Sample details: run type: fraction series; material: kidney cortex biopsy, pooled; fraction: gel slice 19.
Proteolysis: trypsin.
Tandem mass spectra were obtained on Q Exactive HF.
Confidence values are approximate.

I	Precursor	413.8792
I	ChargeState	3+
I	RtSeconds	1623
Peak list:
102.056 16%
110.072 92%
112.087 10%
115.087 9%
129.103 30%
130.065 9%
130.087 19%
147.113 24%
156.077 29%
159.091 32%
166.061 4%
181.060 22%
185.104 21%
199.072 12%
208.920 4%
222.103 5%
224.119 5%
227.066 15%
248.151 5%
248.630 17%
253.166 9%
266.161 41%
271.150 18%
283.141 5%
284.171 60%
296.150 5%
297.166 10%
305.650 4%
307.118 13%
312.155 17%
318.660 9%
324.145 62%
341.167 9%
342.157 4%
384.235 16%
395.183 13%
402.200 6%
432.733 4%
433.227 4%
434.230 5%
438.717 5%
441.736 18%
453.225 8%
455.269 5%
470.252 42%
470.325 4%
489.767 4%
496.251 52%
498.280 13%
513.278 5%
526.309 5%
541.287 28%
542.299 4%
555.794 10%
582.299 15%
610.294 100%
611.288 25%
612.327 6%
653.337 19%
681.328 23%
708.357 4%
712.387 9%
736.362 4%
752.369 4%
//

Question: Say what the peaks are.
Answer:
- 147.113: y1 +K
- 284.171: y2 +H
- 470.252: y3 +W
- 541.287: y4 +A
- 271.150: y4(2+)
- 612.327: y5 +A
- 441.736: y7(2+) +RN
- 498.280: y8(2+) +I
- 555.794: y9(2+) +D
- 129.103: y1-18
- 130.087: y1-17
- 266.161: y2-18
- 453.225: y3-17
- 433.227: y7-17(2+)
- 489.767: y8-17(2+)
- 227.066: b2-18
- 496.251: b4-18
- 248.630: b4-18(2+)
- 610.294: b5-18
- 305.650: b5-18(2+)
- 681.328: b6-18
- 341.167: b6-18(2+)
- 752.369: b7-18
- 102.056: a1
- 296.150: int WH-28
- 324.145: int WH
- 384.235: int IRN
- 395.183: int AWH
- 455.269: int IRNA
- 110.072: Imm-H
- 112.087: Imm-R-17
- 159.091: Imm-W

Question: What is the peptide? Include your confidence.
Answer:
#1 EDIRNAAWHK [confident]